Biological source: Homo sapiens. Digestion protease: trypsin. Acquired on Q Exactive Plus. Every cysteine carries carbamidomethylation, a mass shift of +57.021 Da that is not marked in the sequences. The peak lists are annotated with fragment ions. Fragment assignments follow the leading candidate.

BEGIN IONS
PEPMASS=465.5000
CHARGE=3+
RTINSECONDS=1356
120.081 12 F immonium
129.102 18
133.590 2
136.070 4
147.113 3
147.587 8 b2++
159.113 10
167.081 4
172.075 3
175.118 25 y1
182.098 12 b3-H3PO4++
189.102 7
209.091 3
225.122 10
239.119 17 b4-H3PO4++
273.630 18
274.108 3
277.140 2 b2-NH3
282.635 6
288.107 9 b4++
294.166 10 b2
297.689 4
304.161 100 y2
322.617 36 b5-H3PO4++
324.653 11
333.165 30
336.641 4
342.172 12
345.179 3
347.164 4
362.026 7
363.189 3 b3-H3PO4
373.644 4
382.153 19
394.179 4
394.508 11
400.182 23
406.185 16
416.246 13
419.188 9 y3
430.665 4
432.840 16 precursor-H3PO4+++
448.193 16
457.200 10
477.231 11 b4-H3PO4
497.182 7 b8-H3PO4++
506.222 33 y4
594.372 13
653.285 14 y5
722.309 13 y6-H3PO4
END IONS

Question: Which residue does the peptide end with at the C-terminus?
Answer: It is arginine (R).

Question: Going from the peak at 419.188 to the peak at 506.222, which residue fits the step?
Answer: Difference 87.034, in line with serine (S) (residue mass 87.032).

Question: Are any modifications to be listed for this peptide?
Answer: Yes. Present: phosphorylation on S3 and phosphorylation on S5.

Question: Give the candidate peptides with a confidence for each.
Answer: HRS(+79.97)NS(+79.97)FSDER (almost certain)

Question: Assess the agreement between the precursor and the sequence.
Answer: The error is -2.3 ppm, given a calculated m/z of 465.5011.

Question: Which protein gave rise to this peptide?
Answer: Neuroblast differentiation-associated protein AHNAK (AHNAK, Q09666), residues 5778 to 5787.